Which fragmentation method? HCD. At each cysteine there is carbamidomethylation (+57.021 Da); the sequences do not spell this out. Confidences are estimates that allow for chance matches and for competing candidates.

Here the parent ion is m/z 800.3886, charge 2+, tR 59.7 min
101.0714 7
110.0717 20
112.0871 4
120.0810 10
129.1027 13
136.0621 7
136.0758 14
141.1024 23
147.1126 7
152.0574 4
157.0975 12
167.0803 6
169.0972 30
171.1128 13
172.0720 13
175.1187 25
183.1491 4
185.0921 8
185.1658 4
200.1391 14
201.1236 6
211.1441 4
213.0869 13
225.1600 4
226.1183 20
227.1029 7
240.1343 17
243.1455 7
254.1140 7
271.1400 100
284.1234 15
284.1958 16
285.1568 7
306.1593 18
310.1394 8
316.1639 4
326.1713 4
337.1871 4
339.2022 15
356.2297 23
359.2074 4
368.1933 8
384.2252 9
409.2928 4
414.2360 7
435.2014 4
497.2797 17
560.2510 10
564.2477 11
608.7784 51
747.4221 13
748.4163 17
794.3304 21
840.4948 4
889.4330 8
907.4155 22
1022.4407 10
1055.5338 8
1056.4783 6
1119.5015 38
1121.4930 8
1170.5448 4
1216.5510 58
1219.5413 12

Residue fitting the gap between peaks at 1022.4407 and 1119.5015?
Taking the difference yields 97.0608, in agreement with proline (P), residue mass 97.0528.

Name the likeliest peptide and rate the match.
VGNLPPDITEEEMR
Reliability: firm, 99%

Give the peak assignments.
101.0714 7 unknown
110.0717 20 unknown
112.0871 4 immonium R-NH3
120.0810 10 unknown
129.1027 13 a2
136.0621 7 unknown
136.0758 14 unknown
141.1024 23 unknown
147.1126 7 unknown
152.0574 4 unknown
157.0975 12 b2
167.0803 6 unknown
169.0972 30 unknown
171.1128 13 unknown
172.0720 13 int(GN)
175.1187 25 y1
183.1491 4 int(LP-CO)
185.0921 8 int(PD-CO)
185.1658 4 unknown
200.1391 14 unknown
201.1236 6 unknown
211.1441 4 int(LP)
213.0869 13 int(PD)
225.1600 4 unknown
226.1183 20 unknown
227.1029 7 unknown
240.1343 17 unknown
243.1455 7 a3
254.1140 7 b3-NH3
271.1400 100 b3
284.1234 15 unknown
284.1958 16 unknown
285.1568 7 int(GNL)
306.1593 18 y2
310.1394 8 int(PPD)
316.1639 4 unknown
326.1713 4 int(PDI)
337.1871 4 unknown
339.2022 15 unknown
356.2297 23 a4
359.2074 4 unknown
368.1933 8 unknown
384.2252 9 b4
409.2928 4 unknown
414.2360 7 unknown
435.2014 4 y3
497.2797 17 unknown
560.2510 10 y9 2+
564.2477 11 y4
608.7784 51 y10 2+
747.4221 13 unknown
748.4163 17 unknown
794.3304 21 y6
840.4948 4 unknown
889.4330 8 unknown
907.4155 22 y7
1022.4407 10 y8
1055.5338 8 unknown
1056.4783 6 unknown
1119.5015 38 y9
1121.4930 8 unknown
1170.5448 4 unknown
1216.5510 58 y10
1219.5413 12 unknown

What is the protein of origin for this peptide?
Non-POU domain-containing octamer-binding protein (NONO, Q15233), residues 78 to 91.

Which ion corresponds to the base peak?
m/z 271.1400 is labelled b3, which refers to the first 3 residues (VGN), charge 1+.

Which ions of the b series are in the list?
b2, b3 and b4.